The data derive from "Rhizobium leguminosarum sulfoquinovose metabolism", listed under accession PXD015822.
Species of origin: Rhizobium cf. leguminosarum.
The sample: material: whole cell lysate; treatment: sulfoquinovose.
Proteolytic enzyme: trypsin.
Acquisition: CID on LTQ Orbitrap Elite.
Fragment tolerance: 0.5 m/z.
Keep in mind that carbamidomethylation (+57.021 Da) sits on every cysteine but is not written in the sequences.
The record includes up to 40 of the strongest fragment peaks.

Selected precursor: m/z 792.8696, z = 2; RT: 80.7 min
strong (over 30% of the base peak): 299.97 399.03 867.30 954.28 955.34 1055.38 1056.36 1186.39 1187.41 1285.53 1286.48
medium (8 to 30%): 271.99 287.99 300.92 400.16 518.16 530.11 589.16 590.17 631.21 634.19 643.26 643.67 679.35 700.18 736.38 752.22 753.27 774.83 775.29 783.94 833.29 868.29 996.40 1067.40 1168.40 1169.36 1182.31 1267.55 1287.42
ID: LWVMTSDYADDLR
How sure: firm
Not ruled out: none close
Modified residues: none
Elemental formula: C70H105N17O23S
Explained intensity: 90%
Backbone bonds with an ion: 11 of 12
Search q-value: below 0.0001
Observed mass: 1583.725 Da
Order taken from the database: L12-R13
Assignments: 271.99 -> a_2; 287.99 -> y_2; 299.97 -> b_2; 399.03 -> b_3; 400.16 -> b_3 iso1; 518.16 -> y_4; 530.11 -> b_4; 589.16 -> y_5; 590.17 -> y_5 iso1; 631.21 -> b_5; 634.19 -> y_11-H2O++; 643.26 -> y_11++; 700.18 -> b_6-H2O; 736.38 -> y_12++; 752.22 -> y_6; 753.27 -> y_6 iso1; 783.94 -> p-H2O++; 833.29 -> b_7; 867.30 -> y_7; 868.29 -> y_7 iso1; 954.28 -> y_8; 955.34 -> y_8 iso1; 996.40 -> b_8; 1055.38 -> y_9; 1056.36 -> y_9 iso1; 1067.40 -> b_9; 1168.40 -> y_10-H2O; 1182.31 -> b_10; 1186.39 -> y_10; 1187.41 -> y_10 iso1; 1285.53 -> y_11; 1286.48 -> y_11 iso1